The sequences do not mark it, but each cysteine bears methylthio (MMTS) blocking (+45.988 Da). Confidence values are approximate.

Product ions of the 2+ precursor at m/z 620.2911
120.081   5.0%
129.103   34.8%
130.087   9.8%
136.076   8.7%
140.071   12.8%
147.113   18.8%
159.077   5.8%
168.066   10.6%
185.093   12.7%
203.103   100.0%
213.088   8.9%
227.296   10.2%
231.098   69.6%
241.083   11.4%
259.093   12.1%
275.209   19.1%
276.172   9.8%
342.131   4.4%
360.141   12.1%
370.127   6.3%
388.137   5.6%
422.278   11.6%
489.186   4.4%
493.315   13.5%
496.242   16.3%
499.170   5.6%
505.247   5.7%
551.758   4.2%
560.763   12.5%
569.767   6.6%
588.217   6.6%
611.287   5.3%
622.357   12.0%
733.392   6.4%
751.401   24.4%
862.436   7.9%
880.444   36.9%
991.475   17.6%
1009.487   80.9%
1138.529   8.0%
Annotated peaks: y1 147.113; y2 275.209; y3 422.278; y4 493.315; y5 622.357; y6 751.401; y7 880.444; y8 1009.487; y8++ 505.247; y9 1138.529; y9++ 569.767; b2 231.098; b3 360.141; b4 489.186; y1-H2O 129.103; y1-NH3 130.087; y6-H2O 733.392; y7-H2O 862.436; y8-H2O 991.475; y8-H2O++ 496.242; y9-H2O++ 560.763; b2-H2O 213.088; b3-H2O 342.131; a2 203.103; precursor-H2O++ 611.287; internal EE-H2O 241.083; internal EE 259.093; internal FK 276.172; internal EEE-H2O 370.127; internal EEE 388.137; Imm-F 120.081
Leading candidate: TEEEEEAFKK
How sure: 99%
Alternatives: nothing close
Modifications: none
Share of listed intensity explained: 89%
Residues whose order the peaks leave open: none

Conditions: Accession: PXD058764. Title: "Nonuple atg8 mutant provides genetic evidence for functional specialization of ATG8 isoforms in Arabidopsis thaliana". Taxonomy: Arabidopsis thaliana. The study tests whether the nine ATG8 isoforms of Arabidopsis thaliana have specialised functions, using a nonuple atg8 mutant complemented with single isoforms. Proximity labelling proteomics (TurboID fused to ATG8A or ATG8H, with TurboID alone as control) in seedlings under nitrogen starvation or control medium identifies isoform-specific interactors. Recorded for this sample: strain: Col-0; material: seedlings, 7-day-old; extract: streptavidin pull-down of biotinylated proteins, on-bead trypsin digest. The proteins underwent trypsin digestion. The instrument was Orbitrap Exploris 480, and the fragmentation method was HCD.